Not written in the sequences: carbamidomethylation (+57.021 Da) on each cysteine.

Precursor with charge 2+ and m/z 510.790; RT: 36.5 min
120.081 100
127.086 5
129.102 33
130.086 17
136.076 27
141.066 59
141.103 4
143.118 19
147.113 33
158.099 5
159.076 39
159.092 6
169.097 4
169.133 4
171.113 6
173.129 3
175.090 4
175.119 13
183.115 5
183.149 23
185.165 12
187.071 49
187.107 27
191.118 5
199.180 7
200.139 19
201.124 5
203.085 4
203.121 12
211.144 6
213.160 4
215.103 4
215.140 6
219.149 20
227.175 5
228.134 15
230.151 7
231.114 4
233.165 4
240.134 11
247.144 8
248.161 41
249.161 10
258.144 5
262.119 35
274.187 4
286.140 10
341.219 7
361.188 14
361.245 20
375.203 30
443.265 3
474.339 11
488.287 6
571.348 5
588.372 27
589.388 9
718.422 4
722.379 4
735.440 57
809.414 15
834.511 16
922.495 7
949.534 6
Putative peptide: ADVFNLLTK (near certain)
Modified residues: none | Share of listed intensity explained: 68% | Bonds covered: 7 of 8 | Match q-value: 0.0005 | Stretches of unproven order: N5-L6
Peak annotations:
imm(F) 120.081
y1-18 129.102
y1-17 130.086
y1 147.113
a2 159.076
b2 187.071
int(DV-28) 187.107
int(LL-28) 199.180
int(NL-28) 200.139
int(DV) 215.103
int(LT) 215.140
int(VF-28) 219.149
int(LL) 227.175
int(NL) 228.134
y2-18 230.151
int(VF) 247.144
y2 248.161
a3 258.144
int(FN) 262.119
b3 286.140
int(NLL) 341.219
int(VFN) 361.188
y3 361.245
int(FNL) 375.203
int(FNLL) 488.287
y5-17 571.348
y5 588.372
y6 735.440
y7 834.511
y8 949.534

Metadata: Digestion of the proteins employed trypsin. These are HCD spectra acquired on Q Exactive HF.